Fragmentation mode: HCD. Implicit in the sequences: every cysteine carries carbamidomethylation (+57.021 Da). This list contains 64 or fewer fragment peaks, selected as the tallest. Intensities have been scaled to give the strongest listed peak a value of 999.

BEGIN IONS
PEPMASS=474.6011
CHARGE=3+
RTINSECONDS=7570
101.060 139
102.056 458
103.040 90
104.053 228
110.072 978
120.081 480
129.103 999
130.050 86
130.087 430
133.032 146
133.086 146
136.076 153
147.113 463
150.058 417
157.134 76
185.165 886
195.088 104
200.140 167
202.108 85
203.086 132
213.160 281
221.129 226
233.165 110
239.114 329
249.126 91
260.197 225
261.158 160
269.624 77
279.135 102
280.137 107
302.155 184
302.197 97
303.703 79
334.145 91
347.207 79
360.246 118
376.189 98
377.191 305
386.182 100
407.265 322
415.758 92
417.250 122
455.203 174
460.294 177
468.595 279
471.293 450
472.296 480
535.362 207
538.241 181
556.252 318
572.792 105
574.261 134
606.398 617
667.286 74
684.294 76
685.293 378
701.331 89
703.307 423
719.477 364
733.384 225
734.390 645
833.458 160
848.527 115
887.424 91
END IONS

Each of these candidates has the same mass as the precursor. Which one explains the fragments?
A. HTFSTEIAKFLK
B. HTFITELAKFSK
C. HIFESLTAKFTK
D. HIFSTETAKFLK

A fits best. Matching the b and y ions to the spectrum gives 14 for A, 3 for B, 1 for C and 7 for D.

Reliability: 0.99
Identified fragments: 102.056 is imm. E, 110.072 is imm. H, 120.081 is imm. F, 129.103 is y1-H2O, 130.087 is y1-NH3, 147.113 is y1, 200.140 is internal AK, 221.129 is internal TF-CO, 233.165 is internal FL-CO, 239.114 is b2, 249.126 is internal TF, 260.197 is y2, 261.158 is internal FL, 303.703 is y5 2+, 347.207 is internal AKF, 360.246 is y6 2+, 386.182 is b3, 407.265 is y3, 415.758 is y7-H2O 2+, 455.203 is b4-H2O, 460.294 is internal IAKF, 468.595 is parent-H2O 3+, 535.362 is y4, 556.252 is b5-H2O, 572.792 is b10-H2O 2+, 574.261 is b5, 606.398 is y5, 685.293 is b6-H2O, 703.307 is b6, 719.477 is y6, 848.527 is y7, 887.424 is b8